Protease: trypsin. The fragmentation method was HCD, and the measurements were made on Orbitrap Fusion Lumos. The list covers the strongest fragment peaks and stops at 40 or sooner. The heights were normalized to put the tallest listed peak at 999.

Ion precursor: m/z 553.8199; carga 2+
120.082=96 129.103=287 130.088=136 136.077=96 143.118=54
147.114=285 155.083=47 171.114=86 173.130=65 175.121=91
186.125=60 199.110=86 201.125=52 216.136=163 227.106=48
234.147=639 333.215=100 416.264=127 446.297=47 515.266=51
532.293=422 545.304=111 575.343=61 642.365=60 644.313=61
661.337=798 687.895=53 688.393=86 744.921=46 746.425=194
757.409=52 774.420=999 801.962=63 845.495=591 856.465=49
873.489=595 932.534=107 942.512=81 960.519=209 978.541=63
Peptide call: RIFDELVSK (99%)
Modified residues: none; Elemental formula: C50H83N13O15; Calculated monoisotopic mass: 1105.6132 Da; Bond coverage: 5 of 8; Residues the ladder does not order: R1-D4
Peaks accounted for: b6+ (774.42); b5+ (661.34); y2+ (234.15); b7+ (873.49); a7+ (845.50); b4+ (532.29); y1-H2O+ (129.10); y1+ (147.11); b8+ (960.52); a6+ (746.43); y2-H2O+ (216.14); y1-NH3+ (130.09); parent-NH3++ (545.30); y3+ (333.22); immonium F (120.08); b8-H2O+ (942.51); y5+ (575.34); b5-NH3+ (644.31); b4-NH3+ (515.27); b7-NH3+ (856.47); y4+ (446.30)